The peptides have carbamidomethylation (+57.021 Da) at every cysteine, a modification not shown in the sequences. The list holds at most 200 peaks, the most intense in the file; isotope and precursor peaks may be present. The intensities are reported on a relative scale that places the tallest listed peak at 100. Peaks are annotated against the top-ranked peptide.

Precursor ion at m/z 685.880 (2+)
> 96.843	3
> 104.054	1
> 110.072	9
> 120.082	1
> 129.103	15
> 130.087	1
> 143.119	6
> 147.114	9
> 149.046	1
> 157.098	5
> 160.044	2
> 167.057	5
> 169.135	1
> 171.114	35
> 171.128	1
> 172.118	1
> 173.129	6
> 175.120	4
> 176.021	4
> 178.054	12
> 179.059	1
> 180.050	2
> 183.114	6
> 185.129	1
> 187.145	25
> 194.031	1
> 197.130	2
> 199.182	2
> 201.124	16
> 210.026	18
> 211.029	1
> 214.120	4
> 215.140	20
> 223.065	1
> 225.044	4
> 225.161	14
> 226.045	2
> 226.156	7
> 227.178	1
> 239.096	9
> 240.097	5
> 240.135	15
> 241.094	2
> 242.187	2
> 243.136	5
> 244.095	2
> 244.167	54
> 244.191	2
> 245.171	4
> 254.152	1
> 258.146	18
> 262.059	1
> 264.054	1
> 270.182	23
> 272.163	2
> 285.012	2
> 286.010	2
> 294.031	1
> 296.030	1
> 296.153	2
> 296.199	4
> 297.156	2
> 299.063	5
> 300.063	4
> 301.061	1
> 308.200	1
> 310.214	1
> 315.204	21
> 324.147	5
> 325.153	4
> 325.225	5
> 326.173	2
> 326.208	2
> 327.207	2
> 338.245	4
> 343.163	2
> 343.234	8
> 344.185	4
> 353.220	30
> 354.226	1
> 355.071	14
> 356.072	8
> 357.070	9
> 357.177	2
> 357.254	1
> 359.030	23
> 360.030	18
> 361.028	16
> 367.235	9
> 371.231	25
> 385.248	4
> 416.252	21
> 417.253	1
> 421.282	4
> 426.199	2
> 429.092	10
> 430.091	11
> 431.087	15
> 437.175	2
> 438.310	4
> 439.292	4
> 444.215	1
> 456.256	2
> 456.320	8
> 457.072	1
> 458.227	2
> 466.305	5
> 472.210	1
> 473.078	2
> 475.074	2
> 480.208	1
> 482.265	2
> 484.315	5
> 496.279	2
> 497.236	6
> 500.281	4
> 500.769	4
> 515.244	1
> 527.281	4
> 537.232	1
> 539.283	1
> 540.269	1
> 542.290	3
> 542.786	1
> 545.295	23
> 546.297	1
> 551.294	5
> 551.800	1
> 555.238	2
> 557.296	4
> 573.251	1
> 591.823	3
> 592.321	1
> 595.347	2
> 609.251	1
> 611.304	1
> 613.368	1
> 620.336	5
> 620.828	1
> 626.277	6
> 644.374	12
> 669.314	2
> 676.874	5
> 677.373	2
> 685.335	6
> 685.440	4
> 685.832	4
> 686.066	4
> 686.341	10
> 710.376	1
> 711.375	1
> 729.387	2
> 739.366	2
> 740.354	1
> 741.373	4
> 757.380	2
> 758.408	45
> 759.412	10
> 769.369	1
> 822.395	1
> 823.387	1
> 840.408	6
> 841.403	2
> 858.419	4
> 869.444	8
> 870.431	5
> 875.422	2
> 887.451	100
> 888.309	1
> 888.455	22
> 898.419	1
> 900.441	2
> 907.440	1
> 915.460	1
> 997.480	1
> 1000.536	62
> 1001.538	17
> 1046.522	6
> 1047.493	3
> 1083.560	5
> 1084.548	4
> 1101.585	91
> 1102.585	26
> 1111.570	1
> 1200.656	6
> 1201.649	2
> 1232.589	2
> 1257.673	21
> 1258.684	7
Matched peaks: 147.114 y1 +K, 244.167 y2 +P, 315.204 y3 +A, 416.252 y4 +T, 545.295 y5 +E, 758.408 y7 +NV, 887.451 y8 +E, 1000.536 y9 +L, 500.769 y9²⁺, 1101.585 y10 +T, 551.294 y10²⁺, 1200.656 y11 +V, 1257.673 y12 +G, 171.114 b2 +LG, 270.182 b3 +V, 371.231 b4 +T, 484.315 b5 +L, 129.103 y1-H2O, 130.087 y1-NH3, 226.156 y2-H2O, 527.281 y5-H2O, 869.444 y8-H2O, 870.431 y8-NH3, 1084.548 y10-NH3, 542.290 y10-H2O²⁺, 591.823 y11-H2O²⁺, 620.336 y12-H2O²⁺, 620.828 y12-NH3²⁺, 353.220 b4-H2O, 466.305 b5-H2O, 595.347 b6-H2O, 710.376 b7-NH3, 143.119 a2, 242.187 a3, 343.234 a4, 456.320 a5, 676.874 precursor-H2O²⁺, 157.098 GV internal, 173.129 VT-CO internal, 183.114 VT-H2O internal, 187.145 TL-CO internal, 197.130 TL-H2O internal, 201.124 VT internal, 214.120 NV internal, 215.140 TL internal, 240.135 GVT-H2O internal, 243.136 LE internal, 244.095 EN internal, 258.146 GVT internal, 325.153 ENV-H2O internal, 326.173 TLE-H2O internal, 343.163 ENV internal, 344.185 TLE internal, 357.177 LEN internal, 458.227 TLEN internal, 172.118 b2 M+1, 245.171 y2 M+1, 354.226 b4-H2O M+1, 417.253 y4 M+1, 546.297 y5 M+1, 551.800 y10²⁺ M+1, 592.321 y11-H2O²⁺ M+1, 677.373 precursor-H2O²⁺ M+1, 711.375 b7-NH3 M+1, 759.412 y7 M+1, 888.455 y8 M+1, 1001.538 y9 M+1, 1102.585 y10 M+1, 1201.649 y11 M+1, 1258.684 y12 M+1
Match: LGVTLENVETAPK (prob. 0.99)
Monoisotopic mass: 1369.7453 Da
Intensity explained: 67%
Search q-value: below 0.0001
Stretches of unproven order: N7-V8

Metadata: Proteins were proteolysed with trypsin. The experiment used Q Exactive as its mass spectrometer.